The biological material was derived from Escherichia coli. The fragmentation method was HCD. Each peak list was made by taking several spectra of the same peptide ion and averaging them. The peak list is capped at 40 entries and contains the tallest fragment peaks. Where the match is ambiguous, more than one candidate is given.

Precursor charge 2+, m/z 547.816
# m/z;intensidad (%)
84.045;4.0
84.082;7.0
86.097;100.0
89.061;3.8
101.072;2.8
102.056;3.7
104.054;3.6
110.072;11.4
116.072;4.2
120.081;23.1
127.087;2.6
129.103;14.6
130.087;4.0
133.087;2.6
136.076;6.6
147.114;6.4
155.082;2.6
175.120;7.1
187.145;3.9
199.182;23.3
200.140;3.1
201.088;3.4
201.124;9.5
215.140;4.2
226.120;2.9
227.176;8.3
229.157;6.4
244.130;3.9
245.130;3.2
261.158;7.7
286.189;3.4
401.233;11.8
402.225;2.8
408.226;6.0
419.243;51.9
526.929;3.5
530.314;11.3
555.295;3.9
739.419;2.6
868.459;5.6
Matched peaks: y1+ +K (147.114) | y2+ +N (261.158) | y3+ +F (408.226) | y4+ +F (555.295) | y6+ +AL (739.419) | y7+ +E (868.459) | b2+ +IL (227.176) | y1-H2O+ (129.103) | y1-NH3+ (130.087) | y2-NH3+ (244.130) | a2+ (199.182) | internal EA (201.088) | imm. E-H2O (84.045) | imm. K-NH3 (84.082) | imm. L/I (86.097) | imm. E (102.056) | imm. F (120.081)
Candidate: ILEALFFNK
P(correct): 99%
Alternative assignments: -
Modified residues: none; Elemental formula: C54H83N11O13; Protein: Lipopolysaccharide core biosynthesis protein WaaS (waaS, P27126); Protein's organism: Escherichia coli; Order taken from the database: A4-L5